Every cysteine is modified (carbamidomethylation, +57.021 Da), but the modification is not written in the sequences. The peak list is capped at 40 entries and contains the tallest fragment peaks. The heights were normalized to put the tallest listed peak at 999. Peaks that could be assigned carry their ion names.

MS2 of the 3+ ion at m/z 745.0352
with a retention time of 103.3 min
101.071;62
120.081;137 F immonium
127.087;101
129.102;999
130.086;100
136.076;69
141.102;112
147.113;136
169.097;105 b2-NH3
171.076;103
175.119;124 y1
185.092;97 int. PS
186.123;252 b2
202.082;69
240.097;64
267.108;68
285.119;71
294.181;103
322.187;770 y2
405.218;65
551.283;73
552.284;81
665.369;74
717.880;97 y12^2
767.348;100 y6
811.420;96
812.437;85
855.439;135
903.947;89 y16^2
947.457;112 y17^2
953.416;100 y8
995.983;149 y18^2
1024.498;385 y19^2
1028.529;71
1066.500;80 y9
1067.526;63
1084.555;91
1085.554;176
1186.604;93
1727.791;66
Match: GKGPSGEADRLVLGEGLCDFR (probable)
Elemental formula: C94H153N29O32S
Theoretical neutral mass: 2232.0957 Da
Error: -5.3 ppm
Bonds covered: 10 of 20
Protein match: Rab11 family-interacting protein 1 (RAB11FIP1, Q6WKZ4)
Residues: 1011-1031
Protein's organism: Homo sapiens

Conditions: The biological material was derived from Homo sapiens. Recorded for this sample: strain: ZR-75-1; material: cultured breast cancer cells; health: breast carcinoma cell line; method: label-free LC-MS/MS, Q Exactive. Digestion enzyme: trypsin. The data were collected using HCD fragmentation.